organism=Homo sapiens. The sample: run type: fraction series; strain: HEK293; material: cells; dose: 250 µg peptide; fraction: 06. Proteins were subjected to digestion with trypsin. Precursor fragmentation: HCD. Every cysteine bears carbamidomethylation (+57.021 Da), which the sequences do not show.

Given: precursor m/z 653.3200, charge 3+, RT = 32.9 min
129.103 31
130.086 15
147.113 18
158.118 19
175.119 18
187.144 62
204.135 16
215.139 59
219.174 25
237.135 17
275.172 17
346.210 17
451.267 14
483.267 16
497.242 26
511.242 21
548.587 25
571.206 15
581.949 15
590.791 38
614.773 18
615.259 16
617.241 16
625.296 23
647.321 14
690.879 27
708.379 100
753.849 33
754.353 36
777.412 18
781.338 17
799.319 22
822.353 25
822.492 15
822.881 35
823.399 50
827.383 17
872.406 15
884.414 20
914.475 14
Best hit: TLVHSSSDGHIDPQHAAGK picked at isotope +1, 90%
Elemental formula: C82H129N27O29; Cleavages seen: 13 of 18; Source protein: TGF-beta-activated kinase 1 and MAP3K7-binding protein 3 (TAB3, Q8N5C8); Protein positions: 97-115; Order not shown by the fragments: T1-L2, S5-D8, P13-Q14
Marked peaks: y1-H2O (129.103), y1-NH3 (130.086), y1 (147.113), a2 (187.144), y2 (204.135), b2 (215.139), internal VH (237.135), y3 (275.172), y4 (346.210), b4 (451.267), y5 (483.267), b10²⁺ (511.242), y16³⁺ (548.587), b12²⁺ (625.296), precursor-NH3³⁺ (647.321), y7 (708.379), y15²⁺ (753.849), y15²⁺ 13C (754.353), y8 (823.399), b8 (827.383), b9 (884.414)